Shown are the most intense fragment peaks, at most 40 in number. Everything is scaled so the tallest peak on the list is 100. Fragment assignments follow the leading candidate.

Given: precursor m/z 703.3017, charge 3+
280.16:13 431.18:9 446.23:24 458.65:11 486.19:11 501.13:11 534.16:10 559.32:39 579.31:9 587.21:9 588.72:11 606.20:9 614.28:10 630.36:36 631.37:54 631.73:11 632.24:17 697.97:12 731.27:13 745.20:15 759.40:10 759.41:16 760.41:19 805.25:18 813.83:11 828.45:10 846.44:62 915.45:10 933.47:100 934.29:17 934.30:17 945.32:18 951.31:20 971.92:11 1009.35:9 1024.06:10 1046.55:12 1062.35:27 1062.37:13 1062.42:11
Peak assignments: 446.23 y4 | 559.32 y5 | 280.16 y5^2 | 630.36 y6 | 759.40 y7 | 846.44 y8 | 933.47 y9 | 1046.55 y10 | 805.25 b6 | 934.29 b7 | 1062.35 b8 | 915.45 y9-H2O | 431.18 VSDE internal
Likeliest peptide: MVSDEY[+79.9663]EQLSSEALEAAR
ID confidence: probable
PTMs: phosphorylation on Y6
Bond coverage: 9 of 17
Neutral mass: 2106.883 Da
Cleavage: one end was not made by the enzyme

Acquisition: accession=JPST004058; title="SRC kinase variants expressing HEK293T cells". Organism(s): Homo sapiens. Experimental condition: strain: HEK293T; material: cell lysate; extract: TiO2 phosphopeptide enrichment. The peptides result from digestion with trypsin.